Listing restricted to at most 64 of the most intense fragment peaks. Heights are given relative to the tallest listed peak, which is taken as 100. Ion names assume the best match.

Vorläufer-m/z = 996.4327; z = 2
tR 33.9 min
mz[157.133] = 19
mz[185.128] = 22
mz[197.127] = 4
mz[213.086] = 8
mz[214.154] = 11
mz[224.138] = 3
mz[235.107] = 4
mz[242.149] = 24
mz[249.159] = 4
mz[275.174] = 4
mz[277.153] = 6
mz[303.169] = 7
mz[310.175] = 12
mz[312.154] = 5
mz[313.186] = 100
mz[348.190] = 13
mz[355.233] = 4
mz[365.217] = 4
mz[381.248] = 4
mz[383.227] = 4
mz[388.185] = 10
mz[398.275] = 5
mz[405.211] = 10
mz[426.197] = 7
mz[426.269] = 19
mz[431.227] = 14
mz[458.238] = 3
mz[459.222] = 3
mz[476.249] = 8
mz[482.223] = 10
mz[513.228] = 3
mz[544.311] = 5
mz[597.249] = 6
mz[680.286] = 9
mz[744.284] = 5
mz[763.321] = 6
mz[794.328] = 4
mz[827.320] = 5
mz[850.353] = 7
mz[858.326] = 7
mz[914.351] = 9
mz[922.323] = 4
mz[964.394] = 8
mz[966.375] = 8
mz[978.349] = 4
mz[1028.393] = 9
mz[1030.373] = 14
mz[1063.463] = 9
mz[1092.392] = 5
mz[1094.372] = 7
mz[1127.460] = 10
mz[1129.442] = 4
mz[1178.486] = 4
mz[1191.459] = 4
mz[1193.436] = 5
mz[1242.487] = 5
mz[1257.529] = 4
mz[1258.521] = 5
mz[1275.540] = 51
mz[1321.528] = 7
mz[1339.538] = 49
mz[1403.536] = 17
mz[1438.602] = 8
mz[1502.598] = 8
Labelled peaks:
ion	m/z
y2+ +YK	310.18
y4+ +GD	482.22
y5+ +D	597.25
y6+ +M(ox)	744.28
y8+ +SM(ox)	978.35
y9+ +N	1092.39
y10+ +V	1191.46
y12+ +PD	1403.54
b2+ +AL	185.13
b3+ +Q	313.19
b4+ +L	426.27
y6-CH4SO+	680.29
y7-CH4SO+	827.32
y8-CH4SO+	914.35
y9-CH4SO+	1028.39
y10-CH4SO+	1127.46
y11-CH4SO+	1242.49
y12-CH4SO+	1339.54
y13-CH4SO+	1502.60
a2+	157.13
a4+	398.28
int PDV	312.15
int LQL	355.23
int QLY	405.21
int PDVN	426.20
int PDVNS	513.23
Top candidate: ALQLYPDVNSM(ox)M(ox)DGDYK, probability 0.99
Mass error: -7.2 ppm; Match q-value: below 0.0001; Source protein: Dihydrolipoyllysine-residue succinyltransferase component of 2-oxoglutarate dehydrogenase complex (Fjoh_1255, A5FKI1); Taxon: Flavobacterium johnsoniae; Neutral mass: 1990.851 Da; Residues whose order the peaks leave open: A1-L2, P6-D7, S10-M11, G14-D15, Y16-K17

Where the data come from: Organism of origin: Flavobacterium johnsoniae UW101. Conditions of this sample: strain: UW101; material: soluble fraction; extract: SDS-PAGE gel bands, trypsin digest. enzyme=trypsin. The instrument was Orbitrap Fusion Lumos.